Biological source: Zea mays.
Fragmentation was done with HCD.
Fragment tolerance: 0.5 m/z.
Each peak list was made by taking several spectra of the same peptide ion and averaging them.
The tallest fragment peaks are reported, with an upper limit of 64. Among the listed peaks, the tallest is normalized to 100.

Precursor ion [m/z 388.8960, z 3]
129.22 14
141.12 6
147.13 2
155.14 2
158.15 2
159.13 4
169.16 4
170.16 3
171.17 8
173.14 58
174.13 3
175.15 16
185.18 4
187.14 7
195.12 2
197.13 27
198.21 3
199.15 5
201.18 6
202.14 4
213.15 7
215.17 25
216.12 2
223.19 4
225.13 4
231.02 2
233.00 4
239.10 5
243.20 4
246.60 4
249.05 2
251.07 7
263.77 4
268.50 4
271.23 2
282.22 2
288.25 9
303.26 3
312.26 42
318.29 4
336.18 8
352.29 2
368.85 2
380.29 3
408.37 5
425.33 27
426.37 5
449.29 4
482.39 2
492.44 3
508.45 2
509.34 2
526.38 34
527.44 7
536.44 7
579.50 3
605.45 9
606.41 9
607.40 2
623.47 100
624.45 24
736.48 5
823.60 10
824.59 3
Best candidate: ELVSIPTHIR (0.99)
Matched intensity: 54% | Order not shown by the fragments: E1-L2
Annotation: y5 (623.47), y5^2 (312.26), y4 (526.38), y3 (425.33), a2 (215.17), y5 isotope (624.45), y1 (175.15), y7 (823.60), y2 (288.25), y5-H2O (605.45), y4 isotope (527.44), y6 (736.48), y3 isotope (426.37), b2 (243.20), y7 isotope (824.59), y6^2 (368.85), y1-NH3 (158.15)